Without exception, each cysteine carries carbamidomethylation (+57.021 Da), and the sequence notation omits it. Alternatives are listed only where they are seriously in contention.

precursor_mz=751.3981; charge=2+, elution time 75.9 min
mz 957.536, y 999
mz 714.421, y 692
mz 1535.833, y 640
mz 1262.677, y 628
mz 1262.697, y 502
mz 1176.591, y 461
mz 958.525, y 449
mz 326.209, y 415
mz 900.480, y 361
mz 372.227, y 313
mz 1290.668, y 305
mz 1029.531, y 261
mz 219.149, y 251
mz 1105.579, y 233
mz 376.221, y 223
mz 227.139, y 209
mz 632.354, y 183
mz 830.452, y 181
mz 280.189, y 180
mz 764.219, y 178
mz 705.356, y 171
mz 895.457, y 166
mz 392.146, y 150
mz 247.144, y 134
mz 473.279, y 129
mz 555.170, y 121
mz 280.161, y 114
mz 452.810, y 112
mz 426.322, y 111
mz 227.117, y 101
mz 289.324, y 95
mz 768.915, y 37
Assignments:
| m/z | ion |
|---|---|
| 376.221 | y4+ |
| 714.421 | y8+ |
| 900.480 | y10+ +DA |
| 1029.531 | y11+ +E |
| 1176.591 | y12+ +F |
| 227.139 | b2+ +(+27.99)-VV |
| 326.209 | b3+ +V |
| 473.279 | b4+ +F |
| 392.146 | int FED |
Candidate sequences:
* (+27.99)-VVVFEDAPAGITAGK	tentative, 40%
Neutral mass: 1500.782 Da

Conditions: Sample from Candida albicans. Glass-bead lysis, then 12% SDS-PAGE with 8 gel fractions per lane and in-gel tryptic digestion. C18 nanoLC with a 92 min gradient on a Q Exactive, DDA top-10 HCD. Reinjections used exclusion lists of the most abundant peptides. Conditions of this sample: strain: T0; genotype: wild type; material: cells; medium: YPD; time: exponential phase (OD 1.0-1.5). Protease for the digest: trypsin. Acquisition instrument: Q Exactive.